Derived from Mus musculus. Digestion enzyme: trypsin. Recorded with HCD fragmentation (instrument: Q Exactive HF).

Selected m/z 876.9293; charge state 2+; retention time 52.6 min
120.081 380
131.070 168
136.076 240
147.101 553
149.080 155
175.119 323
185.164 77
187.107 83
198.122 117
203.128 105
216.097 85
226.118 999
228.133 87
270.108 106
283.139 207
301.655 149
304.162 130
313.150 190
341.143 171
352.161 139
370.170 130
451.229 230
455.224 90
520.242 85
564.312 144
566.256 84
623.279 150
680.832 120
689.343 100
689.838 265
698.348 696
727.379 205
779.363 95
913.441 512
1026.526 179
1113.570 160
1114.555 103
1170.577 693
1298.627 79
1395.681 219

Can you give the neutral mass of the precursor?
First m/z − 1.00728, then × 2: 1751.844 Da.

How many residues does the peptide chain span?
It contains 16 residues.

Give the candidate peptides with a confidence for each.
  QTGAPQGSLGEYLFER, 0.99

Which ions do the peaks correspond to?
175.119 [y1], 304.162 [y2], 451.229 [y3], 564.312 [y4], 727.379 [y5], 913.441 [y7], 1026.526 [y8], 1170.577 [y10], 1298.627 [y11], 1395.681 [y12], 698.348 [y12 2+], 455.224 [b5], 689.343 [y12-H2O 2+], 689.838 [y12-NH3 2+], 270.108 [b3-NH3], 341.143 [b4-NH3], 566.256 [b6-NH3], 623.279 [b7-NH3], 198.122 [int. PQ-CO], 226.118 [int. PQ], 283.139 [int. PQG], 370.170 [int. PQGS], 120.081 [immonium F], 136.076 [immonium Y]

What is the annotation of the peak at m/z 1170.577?
m/z 1170.577 is identified as y10, representing the last 10 residues (GSLGEYLFER), charge 1+.

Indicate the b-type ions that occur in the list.
b5.

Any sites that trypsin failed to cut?
No.